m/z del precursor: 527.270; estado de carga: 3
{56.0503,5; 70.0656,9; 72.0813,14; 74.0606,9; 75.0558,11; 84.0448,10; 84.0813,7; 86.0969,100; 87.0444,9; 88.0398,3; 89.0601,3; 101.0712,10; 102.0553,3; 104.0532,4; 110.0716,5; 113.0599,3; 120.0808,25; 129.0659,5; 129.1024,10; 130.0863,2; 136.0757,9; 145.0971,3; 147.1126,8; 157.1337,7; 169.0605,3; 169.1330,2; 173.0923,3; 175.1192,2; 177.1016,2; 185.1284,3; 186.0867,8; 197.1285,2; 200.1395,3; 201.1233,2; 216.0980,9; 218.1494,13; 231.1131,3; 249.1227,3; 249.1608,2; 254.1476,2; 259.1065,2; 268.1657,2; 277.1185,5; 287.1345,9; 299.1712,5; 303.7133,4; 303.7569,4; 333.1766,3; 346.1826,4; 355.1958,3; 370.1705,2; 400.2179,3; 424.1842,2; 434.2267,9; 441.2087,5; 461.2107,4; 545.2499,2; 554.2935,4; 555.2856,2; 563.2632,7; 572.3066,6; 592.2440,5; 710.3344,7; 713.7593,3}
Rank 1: TNAITALGQFETDAK 0.99
Molecular formula: C68H110N18O25
Calculated mass: 1578.7890 Da
Share of listed intensity explained: 69%
Species: Fructobacillus tropaeoli
Stretches of unproven order: T1-N2, T5-A6, L7-Q9
Ion assignments: 86.0969 is imm(L/I), 120.0808 is imm(F), 218.1494 is y_2, 101.0712 is imm(Q), 84.0448 is imm(E-H2O), 129.1024 is y_1-H2O, 74.0606 is y_1++, 216.0980 is b_2, 434.2267 is y_4, 287.1345 is b_3, 186.0867 is NA internal, 147.1126 is y_1, 157.1337 is AI-CO internal, 710.3344 is y_6, 84.0813 is imm(K-NH3), 563.2632 is y_5, 572.3066 is b_6, 277.1185 is FE internal, 299.1712 is NAI internal, 554.2935 is b_6-H2O, 173.0923 is TA internal, 200.1395 is y_2-H2O, 333.1766 is y_3, 102.0553 is imm(E), 249.1227 is FE-CO internal, 185.1284 is AI internal, 88.0398 is imm(D), 400.2179 is b_4, 145.0971 is TA-CO internal, 130.0863 is y_1-NH3, 259.1065 is FE-H2O internal, 201.1233 is y_2-NH3, 545.2499 is y_5-H2O

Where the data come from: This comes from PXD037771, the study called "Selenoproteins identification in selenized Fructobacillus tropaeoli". In terms of species, the sample is from Fructobacillus tropaeoli. The sample: strain: CRL 2034; material: cell-free extract; medium: MRSf; time: 24 h growth; extract: size-exclusion chromatography selenium peak fraction, trypsin digest. Protein digestion was performed with trypsin. Instrument = Q Exactive HF; fragmentation = HCD.